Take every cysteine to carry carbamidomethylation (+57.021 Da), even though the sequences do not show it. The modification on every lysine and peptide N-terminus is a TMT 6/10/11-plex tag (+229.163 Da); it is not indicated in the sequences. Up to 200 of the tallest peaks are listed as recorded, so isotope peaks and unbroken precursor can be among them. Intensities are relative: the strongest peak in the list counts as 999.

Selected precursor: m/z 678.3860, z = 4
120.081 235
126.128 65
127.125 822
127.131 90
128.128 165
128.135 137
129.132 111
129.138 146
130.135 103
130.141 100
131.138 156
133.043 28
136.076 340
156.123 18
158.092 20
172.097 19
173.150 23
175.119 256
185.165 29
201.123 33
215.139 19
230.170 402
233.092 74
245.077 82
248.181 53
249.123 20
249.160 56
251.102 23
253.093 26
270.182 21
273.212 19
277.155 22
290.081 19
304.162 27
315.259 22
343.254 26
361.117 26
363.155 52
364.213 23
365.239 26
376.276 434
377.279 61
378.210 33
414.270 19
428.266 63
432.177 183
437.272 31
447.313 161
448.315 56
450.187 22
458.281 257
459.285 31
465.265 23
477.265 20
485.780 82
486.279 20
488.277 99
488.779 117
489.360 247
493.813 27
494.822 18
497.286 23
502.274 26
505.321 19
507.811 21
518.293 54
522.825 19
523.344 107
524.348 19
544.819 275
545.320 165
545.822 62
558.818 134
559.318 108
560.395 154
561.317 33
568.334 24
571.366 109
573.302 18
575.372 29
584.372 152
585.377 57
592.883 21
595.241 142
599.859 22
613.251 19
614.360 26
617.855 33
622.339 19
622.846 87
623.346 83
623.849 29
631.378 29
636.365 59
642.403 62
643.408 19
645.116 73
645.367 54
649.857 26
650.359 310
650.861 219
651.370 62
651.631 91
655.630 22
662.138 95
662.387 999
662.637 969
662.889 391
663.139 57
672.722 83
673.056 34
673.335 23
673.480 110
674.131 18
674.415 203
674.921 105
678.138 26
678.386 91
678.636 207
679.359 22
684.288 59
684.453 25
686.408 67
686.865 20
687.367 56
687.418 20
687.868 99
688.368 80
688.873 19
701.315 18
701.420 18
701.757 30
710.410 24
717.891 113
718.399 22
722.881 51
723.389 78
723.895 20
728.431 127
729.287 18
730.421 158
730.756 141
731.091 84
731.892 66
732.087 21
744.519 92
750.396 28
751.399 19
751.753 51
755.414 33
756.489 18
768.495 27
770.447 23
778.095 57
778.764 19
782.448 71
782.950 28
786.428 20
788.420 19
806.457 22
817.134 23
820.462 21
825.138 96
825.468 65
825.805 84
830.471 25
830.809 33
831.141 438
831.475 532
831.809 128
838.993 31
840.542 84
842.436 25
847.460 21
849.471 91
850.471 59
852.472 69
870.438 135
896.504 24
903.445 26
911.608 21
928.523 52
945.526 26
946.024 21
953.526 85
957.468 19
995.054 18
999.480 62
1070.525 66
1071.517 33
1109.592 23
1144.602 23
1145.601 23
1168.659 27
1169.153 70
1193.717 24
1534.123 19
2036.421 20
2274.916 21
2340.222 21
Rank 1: LDLAGRDLTDYLM[+15.9949]KILTER
ID confidence: 99%
PTMs: oxidation on M13
Elemental formula: C114[13C]8H206N28[15N]2O36S
Calculated mass: 2709.5141 Da
Precursor mass error: +0.3 ppm
Neutral mass: 2709.515 Da
Explained peaks: 126.128 reporter ion, 127.125 reporter ion, 127.131 reporter ion, 128.128 reporter ion, 128.135 reporter ion, 129.132 reporter ion, 129.138 reporter ion, 130.135 reporter ion, 130.141 reporter ion, 131.138 reporter ion, 136.076 Imm-Y, 158.092 y1-17, 175.119 y1, 230.170 intact tag, 304.162 y2, 315.259 a1, 343.254 b1, 428.266 b6^2, 458.281 b2, 459.285 b2 M+1, 477.265 b7-17^2, 485.780 b7^2, 486.279 b7^2 M+1, 494.822 y6^2, 518.293 y4, 568.334 y7^2, 571.366 b3, 631.378 y5, 642.403 b4, 643.408 b4 M+1, 650.359 b10^2, 650.861 b10^2 M+1, 662.387 precursor-64^4, 662.637 precursor-64^4 M+1, 662.889 precursor-64^4 M+2, 663.139 precursor-64^4 M+3, 674.131 precursor-17^4, 678.386 precursor^4, 678.636 precursor^4 M+1, 722.881 b11-18^2, 723.389 b11-18^2 M+1, 723.895 b11-18^2 M+2, 731.892 b11^2, 751.753 y17^3, 755.414 y10-17^2, 953.526 b7-17

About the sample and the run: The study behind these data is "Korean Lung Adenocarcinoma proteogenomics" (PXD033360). The sample was sourced from Homo sapiens. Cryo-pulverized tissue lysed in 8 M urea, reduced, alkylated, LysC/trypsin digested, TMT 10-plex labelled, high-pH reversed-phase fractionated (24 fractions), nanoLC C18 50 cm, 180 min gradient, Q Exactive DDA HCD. Peptides were generated by digestion with trypsin. MS/MS on Q Exactive, fragmentation by HCD.